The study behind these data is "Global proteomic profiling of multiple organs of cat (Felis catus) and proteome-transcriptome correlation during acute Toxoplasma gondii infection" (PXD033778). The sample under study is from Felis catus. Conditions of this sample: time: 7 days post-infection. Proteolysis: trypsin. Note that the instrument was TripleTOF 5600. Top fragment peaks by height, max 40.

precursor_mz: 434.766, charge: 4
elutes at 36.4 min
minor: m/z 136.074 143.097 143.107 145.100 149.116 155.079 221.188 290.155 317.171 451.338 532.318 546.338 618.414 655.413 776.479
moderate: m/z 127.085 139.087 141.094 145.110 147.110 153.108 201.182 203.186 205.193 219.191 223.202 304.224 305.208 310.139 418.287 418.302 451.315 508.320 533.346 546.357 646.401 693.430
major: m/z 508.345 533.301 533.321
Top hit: (+304.21)-QIFIGPPDIK(+304.21) (90%)
PTMs: an iTRAQ 8-plex tag on the N-terminus and an iTRAQ 8-plex tag on K10
Formula: C68[13C]14H134N18[15N]2O20
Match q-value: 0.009
Protein's organism: Felis catus
Order not fixed by the main ion series: Q1-I2, I4-P6, P7-I9
Peaks accounted for: 451.32 -> y1, 546.36 -> b2, 693.43 -> b3, 776.48 -> y4